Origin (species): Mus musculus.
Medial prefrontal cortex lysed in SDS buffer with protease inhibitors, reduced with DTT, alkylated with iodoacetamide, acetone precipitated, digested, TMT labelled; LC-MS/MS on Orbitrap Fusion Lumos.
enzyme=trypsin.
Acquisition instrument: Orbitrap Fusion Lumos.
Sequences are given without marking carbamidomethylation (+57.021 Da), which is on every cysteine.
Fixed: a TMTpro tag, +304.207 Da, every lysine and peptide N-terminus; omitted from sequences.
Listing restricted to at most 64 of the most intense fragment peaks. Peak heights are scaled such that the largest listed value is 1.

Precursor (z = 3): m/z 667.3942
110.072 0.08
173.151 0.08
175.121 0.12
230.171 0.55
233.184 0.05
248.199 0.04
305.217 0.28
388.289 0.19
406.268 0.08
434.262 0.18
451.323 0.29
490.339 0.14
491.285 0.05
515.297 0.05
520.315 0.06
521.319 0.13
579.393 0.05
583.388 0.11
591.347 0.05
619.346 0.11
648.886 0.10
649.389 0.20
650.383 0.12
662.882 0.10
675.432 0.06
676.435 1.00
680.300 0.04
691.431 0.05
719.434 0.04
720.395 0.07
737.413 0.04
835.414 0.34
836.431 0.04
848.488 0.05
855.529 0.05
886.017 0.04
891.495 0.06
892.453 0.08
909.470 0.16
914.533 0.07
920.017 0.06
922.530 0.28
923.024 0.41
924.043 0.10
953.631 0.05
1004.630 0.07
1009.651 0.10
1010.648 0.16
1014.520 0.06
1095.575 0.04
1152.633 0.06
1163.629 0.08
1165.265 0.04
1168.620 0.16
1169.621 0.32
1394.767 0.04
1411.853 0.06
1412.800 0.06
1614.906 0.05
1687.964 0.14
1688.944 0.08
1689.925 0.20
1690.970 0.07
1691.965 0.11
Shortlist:
1. EGQTDGKPQK, confident, 99%
Calculated monoisotopic mass: 1999.1520 Da | Matched intensity: 35% | Protein match: WASH complex subunit 2 (Washc2, Q6PGL7) | Organism: Mus musculus | Observed mass: 1999.161 Da | Order not fixed by the main ion series: none
Marked peaks:
110.072 0.08 (unknown)
173.151 0.08 (unknown)
175.121 0.12 (unknown)
230.171 0.55 (unknown)
233.184 0.05 (unknown)
248.199 0.04 (unknown)
305.217 0.28 (tag ion)
388.289 0.19 (unknown)
406.268 0.08 (a1+)
434.262 0.18 (b1+)
451.323 0.29 (y1+)
490.339 0.14 (unknown)
491.285 0.05 (b2+)
515.297 0.05 (unknown)
520.315 0.06 (unknown)
521.319 0.13 (unknown)
579.393 0.05 (y2+)
583.388 0.11 (y5++)
591.347 0.05 (a3+)
619.346 0.11 (b3+)
648.886 0.10 (unknown)
649.389 0.20 (unknown)
650.383 0.12 (unknown)
662.882 0.10 (b7++)
675.432 0.06 (unknown)
676.435 1.00 (y3+)
680.300 0.04 (unknown)
691.431 0.05 (y7++)
719.434 0.04 (unknown)
720.395 0.07 (b4+)
737.413 0.04 (unknown)
835.414 0.34 (b5+)
836.431 0.04 (unknown)
848.488 0.05 (unknown)
855.529 0.05 (unknown)
886.017 0.04 (unknown)
891.495 0.06 (unknown)
892.453 0.08 (b6+)
909.470 0.16 (unknown)
914.533 0.07 (unknown)
920.017 0.06 (unknown)
922.530 0.28 (unknown)
923.024 0.41 (unknown)
924.043 0.10 (unknown)
953.631 0.05 (unknown)
1004.630 0.07 (unknown)
1009.651 0.10 (unknown)
1010.648 0.16 (unknown)
1014.520 0.06 (unknown)
1095.575 0.04 (unknown)
1152.633 0.06 (unknown)
1163.629 0.08 (unknown)
1165.265 0.04 (unknown)
1168.620 0.16 (unknown)
1169.621 0.32 (unknown)
1394.767 0.04 (unknown)
1411.853 0.06 (unknown)
1412.800 0.06 (unknown)
1614.906 0.05 (unknown)
1687.964 0.14 (unknown)
1688.944 0.08 (unknown)
1689.925 0.20 (unknown)
1690.970 0.07 (unknown)
1691.965 0.11 (unknown)